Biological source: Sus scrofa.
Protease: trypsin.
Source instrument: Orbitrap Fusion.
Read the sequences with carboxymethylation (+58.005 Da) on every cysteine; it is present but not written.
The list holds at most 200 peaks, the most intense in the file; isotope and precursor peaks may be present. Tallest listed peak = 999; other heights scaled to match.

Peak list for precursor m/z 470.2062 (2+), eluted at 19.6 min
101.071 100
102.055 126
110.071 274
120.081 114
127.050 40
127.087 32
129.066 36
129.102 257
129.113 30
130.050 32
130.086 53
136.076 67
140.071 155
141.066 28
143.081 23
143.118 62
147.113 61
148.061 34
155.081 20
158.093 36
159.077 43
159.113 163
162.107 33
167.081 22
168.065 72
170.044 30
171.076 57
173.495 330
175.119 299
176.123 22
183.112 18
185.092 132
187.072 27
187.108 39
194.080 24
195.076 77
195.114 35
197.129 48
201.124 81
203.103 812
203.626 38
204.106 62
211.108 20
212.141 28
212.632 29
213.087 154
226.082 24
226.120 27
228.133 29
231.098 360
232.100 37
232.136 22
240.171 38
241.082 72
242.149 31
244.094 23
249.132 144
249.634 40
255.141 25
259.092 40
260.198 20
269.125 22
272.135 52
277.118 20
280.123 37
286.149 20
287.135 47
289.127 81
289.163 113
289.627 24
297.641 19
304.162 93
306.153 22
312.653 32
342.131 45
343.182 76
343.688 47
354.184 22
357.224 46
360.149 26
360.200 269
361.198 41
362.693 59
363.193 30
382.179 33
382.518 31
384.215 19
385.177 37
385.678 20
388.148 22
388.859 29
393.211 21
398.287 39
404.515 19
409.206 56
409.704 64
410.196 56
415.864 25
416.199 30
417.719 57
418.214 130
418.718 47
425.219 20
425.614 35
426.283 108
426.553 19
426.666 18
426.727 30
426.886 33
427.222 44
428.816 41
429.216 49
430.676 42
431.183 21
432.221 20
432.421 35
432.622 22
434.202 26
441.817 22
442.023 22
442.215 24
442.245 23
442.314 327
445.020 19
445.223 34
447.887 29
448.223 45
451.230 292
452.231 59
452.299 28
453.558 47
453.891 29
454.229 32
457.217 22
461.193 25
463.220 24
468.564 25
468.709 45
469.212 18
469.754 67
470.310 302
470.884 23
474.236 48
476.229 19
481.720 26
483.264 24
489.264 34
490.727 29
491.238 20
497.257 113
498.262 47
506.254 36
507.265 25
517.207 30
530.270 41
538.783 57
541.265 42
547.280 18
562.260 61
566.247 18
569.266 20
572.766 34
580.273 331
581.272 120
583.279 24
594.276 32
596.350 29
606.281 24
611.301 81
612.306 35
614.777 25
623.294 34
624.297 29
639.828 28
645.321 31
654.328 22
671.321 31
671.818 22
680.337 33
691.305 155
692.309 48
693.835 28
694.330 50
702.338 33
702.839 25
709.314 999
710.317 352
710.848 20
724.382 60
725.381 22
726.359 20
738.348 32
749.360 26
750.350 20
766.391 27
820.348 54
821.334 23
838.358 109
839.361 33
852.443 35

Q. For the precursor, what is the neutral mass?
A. 938.398 Da = 2 × (m/z − 1.00728).

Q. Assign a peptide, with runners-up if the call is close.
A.
1) TEEEFER: 99%

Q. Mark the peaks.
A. y1+ +R (175.119), y2+ +E (304.162), y3+ +F (451.230), y4+ +E (580.273), y5+ +E (709.314), y6+ +E (838.358), b2+ +TE (231.098), y1-NH3+ (158.093), y2-H2O+ (286.149), y2-NH3+ (287.135), y3-NH3+ (434.202), y4-H2O+ (562.260), y5-H2O+ (691.305), y6-H2O+ (820.348), y6-NH3+ (821.334), b2-H2O+ (213.087), b3-H2O+ (342.131), a2+ (203.103), int(EE-H2O) (241.082), int(EE) (259.092), int(EF) (277.118), E immonium (102.055), F immonium (120.081), R immonium (129.113), y1+ 13C (176.123), a2+ 13C (204.106), b2+ 13C (232.100), y3+ 13C (452.231), y4+ 13C (581.272), y5-H2O+ 13C (692.309), y5+ 13C (710.317), y6+ 13C (839.361)

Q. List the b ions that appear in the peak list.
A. b2.